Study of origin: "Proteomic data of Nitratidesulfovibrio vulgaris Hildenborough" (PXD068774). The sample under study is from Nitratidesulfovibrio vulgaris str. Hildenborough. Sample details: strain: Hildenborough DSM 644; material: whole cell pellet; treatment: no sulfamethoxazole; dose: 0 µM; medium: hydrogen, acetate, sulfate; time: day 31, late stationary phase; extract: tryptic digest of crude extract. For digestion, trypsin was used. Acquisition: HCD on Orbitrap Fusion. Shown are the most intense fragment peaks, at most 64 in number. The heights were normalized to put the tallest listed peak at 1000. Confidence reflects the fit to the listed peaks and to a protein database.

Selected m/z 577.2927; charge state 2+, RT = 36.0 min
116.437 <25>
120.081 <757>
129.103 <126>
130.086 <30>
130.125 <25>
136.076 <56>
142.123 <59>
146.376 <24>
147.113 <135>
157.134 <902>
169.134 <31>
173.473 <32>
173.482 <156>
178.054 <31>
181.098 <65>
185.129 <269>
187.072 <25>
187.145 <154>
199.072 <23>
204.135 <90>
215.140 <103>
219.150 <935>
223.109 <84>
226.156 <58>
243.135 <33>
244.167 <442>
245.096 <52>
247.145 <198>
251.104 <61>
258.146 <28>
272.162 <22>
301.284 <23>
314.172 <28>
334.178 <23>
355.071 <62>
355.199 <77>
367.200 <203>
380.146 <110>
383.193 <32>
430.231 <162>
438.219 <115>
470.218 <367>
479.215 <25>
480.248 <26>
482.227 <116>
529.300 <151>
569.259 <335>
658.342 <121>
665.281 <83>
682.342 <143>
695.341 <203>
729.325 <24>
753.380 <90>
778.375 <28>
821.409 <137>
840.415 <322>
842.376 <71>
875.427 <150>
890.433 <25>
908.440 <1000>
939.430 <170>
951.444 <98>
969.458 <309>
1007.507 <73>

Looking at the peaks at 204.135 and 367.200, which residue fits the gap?
Gap 163.065: tyrosine (Y), residue mass 163.063.

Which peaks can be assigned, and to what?
- y1, 147.113
- y2, 204.135
- y3, 367.200
- y4, 482.227
- y5, 569.259
- y6, 682.342
- y7, 753.380
- y8, 840.415
- y9, 969.458
- b2, 185.129
- b3, 314.172
- y1-18, 129.103
- y1-17, 130.086
- y9-18, 951.444
- b4-18, 383.193
- a2, 157.134
- int. SAI, 272.162
- int. ISDY, 479.215
- imm(Y), 136.076

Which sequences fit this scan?
AIESAISDYGK
Assignment confidence: 0.99
Next best: nothing close
Probable second peptide in the scan: LTPM(+15.99)SQGFEK, 2+, precursor 577.28. Ions: b2 215.140, y4 480.248, y6 695.341, y7 842.376, y8 939.430